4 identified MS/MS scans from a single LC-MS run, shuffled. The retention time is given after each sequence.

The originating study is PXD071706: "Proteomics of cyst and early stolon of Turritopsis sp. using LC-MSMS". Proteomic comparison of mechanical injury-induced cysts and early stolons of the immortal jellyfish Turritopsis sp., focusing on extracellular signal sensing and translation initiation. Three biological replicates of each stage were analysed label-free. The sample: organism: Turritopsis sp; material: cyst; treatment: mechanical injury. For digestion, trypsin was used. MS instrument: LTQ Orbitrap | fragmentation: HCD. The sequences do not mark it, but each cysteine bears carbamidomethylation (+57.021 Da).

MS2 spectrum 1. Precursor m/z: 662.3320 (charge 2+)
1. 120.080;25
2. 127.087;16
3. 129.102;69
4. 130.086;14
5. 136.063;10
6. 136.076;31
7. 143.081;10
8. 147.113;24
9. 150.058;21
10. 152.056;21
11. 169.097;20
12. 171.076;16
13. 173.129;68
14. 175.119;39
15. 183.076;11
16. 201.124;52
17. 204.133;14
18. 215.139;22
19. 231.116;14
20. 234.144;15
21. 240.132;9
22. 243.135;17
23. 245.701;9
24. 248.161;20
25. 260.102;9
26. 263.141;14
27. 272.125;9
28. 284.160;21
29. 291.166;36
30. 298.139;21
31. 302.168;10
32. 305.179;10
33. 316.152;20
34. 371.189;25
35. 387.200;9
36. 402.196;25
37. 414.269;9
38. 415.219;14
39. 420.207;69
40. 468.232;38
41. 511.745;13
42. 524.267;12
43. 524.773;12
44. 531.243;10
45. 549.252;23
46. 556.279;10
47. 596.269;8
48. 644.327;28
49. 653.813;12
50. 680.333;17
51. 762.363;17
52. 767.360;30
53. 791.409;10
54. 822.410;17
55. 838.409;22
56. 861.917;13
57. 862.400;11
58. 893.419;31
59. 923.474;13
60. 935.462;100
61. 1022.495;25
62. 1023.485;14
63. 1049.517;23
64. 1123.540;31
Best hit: SLTSPASYENVR 0.99
Peak labels: 136.076 [Imm-Y], 173.129 [a2], 175.119 [y1], 201.124 [b2], 284.160 [b3-H2O], 302.168 [b3], 371.189 [b4-H2O], 468.232 [y8^2], 511.745 [y9^2], 644.327 [b7], 653.813 [p-NH3^2], 680.333 [y5], 767.360 [y6], 838.409 [y7], 935.462 [y8], 1022.495 [y9], 1123.540 [y10]
Retention time: 32.4 min

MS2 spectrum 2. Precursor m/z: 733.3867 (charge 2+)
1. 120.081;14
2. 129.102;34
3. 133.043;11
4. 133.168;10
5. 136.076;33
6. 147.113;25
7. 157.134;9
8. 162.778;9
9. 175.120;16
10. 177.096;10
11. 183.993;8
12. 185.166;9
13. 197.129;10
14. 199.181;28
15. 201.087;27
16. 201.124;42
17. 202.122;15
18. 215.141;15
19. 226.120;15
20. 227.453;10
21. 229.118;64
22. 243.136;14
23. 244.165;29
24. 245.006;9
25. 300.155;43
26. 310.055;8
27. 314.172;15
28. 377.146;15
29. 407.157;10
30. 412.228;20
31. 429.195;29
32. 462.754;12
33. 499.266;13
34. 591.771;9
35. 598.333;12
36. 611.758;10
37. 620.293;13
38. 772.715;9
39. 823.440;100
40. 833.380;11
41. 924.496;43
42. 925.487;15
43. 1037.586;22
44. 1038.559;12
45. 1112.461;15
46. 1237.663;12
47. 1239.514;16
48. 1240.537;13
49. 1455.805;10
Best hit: DLAEITPQVSHAGK 0.99
Peak labels: 129.102 [y1-H2O], 147.113 [y1], 197.129 [internal IT-H2O], 201.087 [internal AE], 201.124 [a2], 215.141 [internal IT], 226.120 [internal PQ], 229.118 [b2], 243.136 [internal EI], 300.155 [b3], 314.172 [internal LAE], 412.228 [y4], 429.195 [b4], 462.754 [y9^2], 499.266 [y5], 598.333 [y6], 823.440 [y8], 924.496 [y9], 1037.586 [y10], 1237.663 [y12]
Retention time: 33.8 min

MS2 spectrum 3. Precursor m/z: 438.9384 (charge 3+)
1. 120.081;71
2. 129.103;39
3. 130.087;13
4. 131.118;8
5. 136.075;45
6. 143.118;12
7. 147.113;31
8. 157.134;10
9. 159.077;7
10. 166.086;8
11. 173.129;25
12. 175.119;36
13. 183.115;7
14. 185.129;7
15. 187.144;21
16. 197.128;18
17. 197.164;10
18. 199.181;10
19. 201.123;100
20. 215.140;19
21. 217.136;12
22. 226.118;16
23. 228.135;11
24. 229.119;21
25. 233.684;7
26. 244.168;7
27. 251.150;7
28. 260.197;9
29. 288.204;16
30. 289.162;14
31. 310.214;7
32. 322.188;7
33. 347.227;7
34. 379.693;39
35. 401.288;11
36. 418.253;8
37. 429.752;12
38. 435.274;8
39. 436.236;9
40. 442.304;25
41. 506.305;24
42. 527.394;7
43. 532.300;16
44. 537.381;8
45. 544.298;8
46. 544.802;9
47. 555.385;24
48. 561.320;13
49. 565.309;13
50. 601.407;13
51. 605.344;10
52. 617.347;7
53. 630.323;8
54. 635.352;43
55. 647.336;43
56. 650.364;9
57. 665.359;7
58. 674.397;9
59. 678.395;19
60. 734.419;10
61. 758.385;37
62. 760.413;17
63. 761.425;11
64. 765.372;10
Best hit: KTLVLLDNASIK 0.99
Peak labels: 129.103 [y1-H2O], 130.087 [y1-NH3], 147.113 [y1], 201.123 [y4-NH3^2], 260.197 [y2], 347.227 [y3], 442.304 [b4], 527.394 [a5], 532.300 [y5], 537.381 [b5-H2O], 555.385 [b5], 647.336 [y6], 760.413 [y7]
Retention time: 35.8 min

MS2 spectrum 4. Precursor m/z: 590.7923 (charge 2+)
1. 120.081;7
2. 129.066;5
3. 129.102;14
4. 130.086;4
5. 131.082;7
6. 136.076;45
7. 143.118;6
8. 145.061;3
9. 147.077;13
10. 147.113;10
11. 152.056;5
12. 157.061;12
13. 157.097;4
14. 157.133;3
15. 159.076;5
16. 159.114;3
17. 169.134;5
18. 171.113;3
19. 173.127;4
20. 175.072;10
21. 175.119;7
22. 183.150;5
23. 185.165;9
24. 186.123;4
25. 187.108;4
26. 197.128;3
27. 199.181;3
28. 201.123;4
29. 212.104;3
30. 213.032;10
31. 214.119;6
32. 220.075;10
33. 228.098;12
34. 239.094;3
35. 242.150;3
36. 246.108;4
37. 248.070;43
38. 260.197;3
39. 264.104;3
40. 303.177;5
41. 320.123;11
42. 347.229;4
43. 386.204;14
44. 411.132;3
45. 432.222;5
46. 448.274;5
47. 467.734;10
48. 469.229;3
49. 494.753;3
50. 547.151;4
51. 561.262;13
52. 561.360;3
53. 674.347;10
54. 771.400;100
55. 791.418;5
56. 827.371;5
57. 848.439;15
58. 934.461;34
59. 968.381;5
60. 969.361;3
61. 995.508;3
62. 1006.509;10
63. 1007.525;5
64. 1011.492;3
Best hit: SSASGDDLTSLK 0.99
Peak labels: 129.102 [y1-H2O], 130.086 [y1-NH3], 147.077 [a2], 147.113 [y1], 157.061 [b2-H2O], 175.072 [b2], 228.098 [b3-H2O], 246.108 [b3], 260.197 [y2], 347.229 [y3], 448.274 [y4], 494.753 [y10-H2O^2], 561.360 [y5], 791.418 [y7], 848.439 [y8], 1006.509 [y10]
Retention time: 27.3 min